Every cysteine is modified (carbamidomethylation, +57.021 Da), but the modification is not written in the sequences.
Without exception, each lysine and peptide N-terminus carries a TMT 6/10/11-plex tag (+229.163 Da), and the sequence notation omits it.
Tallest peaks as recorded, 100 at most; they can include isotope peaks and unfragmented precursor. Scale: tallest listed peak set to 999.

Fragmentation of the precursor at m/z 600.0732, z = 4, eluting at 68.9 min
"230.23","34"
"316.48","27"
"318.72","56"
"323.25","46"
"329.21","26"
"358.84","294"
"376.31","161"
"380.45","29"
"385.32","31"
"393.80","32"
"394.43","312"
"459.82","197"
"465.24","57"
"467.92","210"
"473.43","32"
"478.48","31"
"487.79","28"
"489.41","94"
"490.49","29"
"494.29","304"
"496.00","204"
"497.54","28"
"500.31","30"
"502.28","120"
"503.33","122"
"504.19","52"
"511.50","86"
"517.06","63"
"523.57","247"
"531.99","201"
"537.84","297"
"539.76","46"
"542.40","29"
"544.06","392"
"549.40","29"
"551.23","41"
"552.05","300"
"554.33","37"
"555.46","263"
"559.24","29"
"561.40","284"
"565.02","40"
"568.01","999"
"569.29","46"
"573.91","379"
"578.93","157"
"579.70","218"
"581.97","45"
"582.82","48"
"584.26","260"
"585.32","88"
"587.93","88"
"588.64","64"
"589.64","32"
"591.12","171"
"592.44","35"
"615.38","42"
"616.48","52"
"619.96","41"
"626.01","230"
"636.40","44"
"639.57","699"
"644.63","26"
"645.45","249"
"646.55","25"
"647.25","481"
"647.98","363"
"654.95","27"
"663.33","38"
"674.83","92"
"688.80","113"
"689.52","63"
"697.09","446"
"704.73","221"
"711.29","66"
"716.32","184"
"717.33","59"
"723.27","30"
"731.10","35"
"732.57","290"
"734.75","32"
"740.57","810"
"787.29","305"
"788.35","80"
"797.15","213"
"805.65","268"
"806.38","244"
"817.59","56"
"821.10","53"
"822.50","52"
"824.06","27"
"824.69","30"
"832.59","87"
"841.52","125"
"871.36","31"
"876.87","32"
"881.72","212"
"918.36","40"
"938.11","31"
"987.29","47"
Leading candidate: SGTGIAAMSVM[Oxidation]RPEQIM[Oxidation]K
Estimated probability: 0.90
Next best: SGTGIAAM[Oxidation]SVMRPEQIM[Oxidation]K (0.05)
The peaks do not settle the modification site.
Chemical formula: C95[13C]8H179N25[15N]2O31S3
Calculated mass: 2396.2632 Da
Matched intensity: 39%
Bond coverage: 10 of 17
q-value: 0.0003
Protein's organism: Homo sapiens
Order not fixed by the main ion series: S1-I5, V10-M11, P13-Q15
Peaks accounted for for the first candidate: y1 (376.31); b7++ (394.43); y10+++ or b9-H2O++ (494.29); y6++ (496.00); b9++ (503.33); y2 (523.57); y11+++ (537.84); b10-H2O++ (544.06); y7++ (573.91); y3 (636.40); b5 (645.45); b5 isotope (646.55); y9++ (697.09); b12++ (704.73); b6 (716.32); b6 isotope (717.33); y10++ (740.57); b7 (787.29); b7 isotope (788.35); y11-H2O++ (797.15); y11++ (806.38); y12++ (841.52); b15++ (881.72)

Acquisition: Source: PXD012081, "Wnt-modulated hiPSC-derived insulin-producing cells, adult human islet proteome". The specimen is from Homo sapiens. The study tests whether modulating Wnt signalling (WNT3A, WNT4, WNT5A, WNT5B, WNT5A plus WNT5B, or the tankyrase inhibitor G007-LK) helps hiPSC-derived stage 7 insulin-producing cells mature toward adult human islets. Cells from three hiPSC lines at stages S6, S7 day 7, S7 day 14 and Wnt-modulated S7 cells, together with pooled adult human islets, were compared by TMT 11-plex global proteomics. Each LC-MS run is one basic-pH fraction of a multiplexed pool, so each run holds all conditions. Recorded for this sample: run type: fraction series; material: hiPSC-derived pancreatic endocrine cells and adult pancreatic islets (mixed in TMT pool); extract: basic pH reversed-phase peptide fraction. The digest was prepared with trypsin. MS instrument: Orbitrap Fusion | fragmentation: CID. The fragment scans are low resolution (about ±0.5 m/z).